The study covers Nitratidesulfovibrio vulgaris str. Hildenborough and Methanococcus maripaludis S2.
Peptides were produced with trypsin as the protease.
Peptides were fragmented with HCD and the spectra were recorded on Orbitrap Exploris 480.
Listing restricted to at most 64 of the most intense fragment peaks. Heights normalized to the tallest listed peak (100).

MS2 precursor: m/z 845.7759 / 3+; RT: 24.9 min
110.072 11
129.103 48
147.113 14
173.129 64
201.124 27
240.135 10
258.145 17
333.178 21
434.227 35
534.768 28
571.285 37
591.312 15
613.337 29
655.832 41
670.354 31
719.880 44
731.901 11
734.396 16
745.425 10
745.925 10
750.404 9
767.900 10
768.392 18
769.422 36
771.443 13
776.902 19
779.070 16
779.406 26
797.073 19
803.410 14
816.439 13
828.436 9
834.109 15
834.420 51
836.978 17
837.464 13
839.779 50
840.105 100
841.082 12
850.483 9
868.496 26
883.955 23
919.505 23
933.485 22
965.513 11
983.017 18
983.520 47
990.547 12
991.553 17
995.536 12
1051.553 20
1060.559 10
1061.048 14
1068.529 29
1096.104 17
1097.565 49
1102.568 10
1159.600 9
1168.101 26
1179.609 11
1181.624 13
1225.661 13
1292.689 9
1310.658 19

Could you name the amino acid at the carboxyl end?
Lysine (K)

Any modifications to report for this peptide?
None to report.

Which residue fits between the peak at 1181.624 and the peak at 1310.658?
Here the gap is 129.034, a match for glutamate (E) with its residue mass of 129.043.

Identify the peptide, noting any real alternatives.
SLSQMLRHDLEKNDVVVHTGEK, probability 0.99

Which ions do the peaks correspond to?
[(840.105, "precursor-NH3+++"), (173.129, "a2"), (834.420, "b14++"), (839.779, "precursor-H2O+++"), (1097.565, "y10"), (129.103, "y1-H2O"), (983.520, "y9"), (719.880, "b12++"), (655.832, "b11++"), (571.285, "y5"), (769.422, "y7"), (434.227, "y4"), (670.354, "y6"), (613.337, "y11++"), (1068.529, "b9"), (534.768, "b9++"), (201.124, "b2"), (1168.101, "y20++"), (779.406, "y20+++ M+1"), (868.496, "y8"), (883.955, "b15++"), (933.485, "b16++"), (333.178, "y3"), (1051.553, "b18++"), (1310.658, "b11"), (776.902, "b13++"), (768.392, "b13-NH3++"), (983.017, "b17++"), (258.145, "y2-H2O"), (779.070, "y20+++"), (734.396, "y13++"), (591.312, "b10++"), (147.113, "y1"), (1181.624, "b10"), (1225.661, "y11"), (816.439, "b7"), (110.072, "imm H"), (965.513, "y9-H2O"), (767.900, "b13-H2O++"), (1060.559, "y18++"), (850.483, "y8-H2O")]